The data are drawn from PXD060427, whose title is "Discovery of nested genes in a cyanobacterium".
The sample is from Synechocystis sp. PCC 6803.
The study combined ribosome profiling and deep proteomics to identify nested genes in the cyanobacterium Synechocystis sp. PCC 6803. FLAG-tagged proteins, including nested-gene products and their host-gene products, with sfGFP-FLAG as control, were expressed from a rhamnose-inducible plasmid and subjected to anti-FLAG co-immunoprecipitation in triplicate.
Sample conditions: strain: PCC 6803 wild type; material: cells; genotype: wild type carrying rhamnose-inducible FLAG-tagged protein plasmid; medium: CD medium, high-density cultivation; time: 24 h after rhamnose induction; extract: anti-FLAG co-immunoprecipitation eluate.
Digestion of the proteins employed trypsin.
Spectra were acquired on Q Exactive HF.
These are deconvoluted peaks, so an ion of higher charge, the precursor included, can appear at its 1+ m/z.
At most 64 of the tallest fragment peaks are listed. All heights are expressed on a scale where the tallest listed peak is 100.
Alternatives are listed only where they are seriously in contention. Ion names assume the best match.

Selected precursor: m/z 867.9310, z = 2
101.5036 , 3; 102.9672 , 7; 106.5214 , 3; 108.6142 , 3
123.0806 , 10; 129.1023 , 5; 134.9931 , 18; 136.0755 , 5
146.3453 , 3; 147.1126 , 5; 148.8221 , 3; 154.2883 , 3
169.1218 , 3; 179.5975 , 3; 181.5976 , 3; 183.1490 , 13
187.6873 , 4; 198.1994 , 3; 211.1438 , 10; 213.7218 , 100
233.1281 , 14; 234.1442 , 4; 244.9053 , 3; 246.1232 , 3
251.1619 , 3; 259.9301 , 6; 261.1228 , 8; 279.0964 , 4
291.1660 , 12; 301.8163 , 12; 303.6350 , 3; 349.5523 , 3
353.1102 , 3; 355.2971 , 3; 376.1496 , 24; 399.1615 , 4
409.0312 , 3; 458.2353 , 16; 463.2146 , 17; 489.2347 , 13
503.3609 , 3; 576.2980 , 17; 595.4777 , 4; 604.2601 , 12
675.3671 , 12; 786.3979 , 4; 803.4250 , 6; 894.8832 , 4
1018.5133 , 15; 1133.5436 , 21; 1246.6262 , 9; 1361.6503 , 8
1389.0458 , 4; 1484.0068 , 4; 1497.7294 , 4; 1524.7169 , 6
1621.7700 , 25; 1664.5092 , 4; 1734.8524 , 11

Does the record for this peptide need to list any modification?
Modifications to report: none.

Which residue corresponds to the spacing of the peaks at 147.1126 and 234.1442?
They sit 87.0316 apart, and that matches serine (S) (residue mass 87.0320).

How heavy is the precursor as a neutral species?
Mass (neutral) 1733.847 Da, computed as (m/z − 1.00728) × 2.

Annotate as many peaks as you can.
y1-H2O = 129.1023, immonium Y = 136.0755, y1 = 147.1126, a2 = 183.1490, b2 = 211.1438, y2 = 234.1442, y3 = 291.1660, internal PYD = 376.1496, y5 = 463.2146, b4 = 489.2347, y6 = 576.2980, internal PYDLD = 604.2601, y7 = 675.3671, y8-NH3 = 786.3979, y8 = 803.4250, y10 = 1018.5133, y11 = 1133.5436, y12 = 1246.6262, y13 = 1361.6503, y14 = 1524.7169, y15 = 1621.7700, prec = 1734.8524

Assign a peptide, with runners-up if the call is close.
IPYDLDSQQVLGDGSK
Conf.: 99%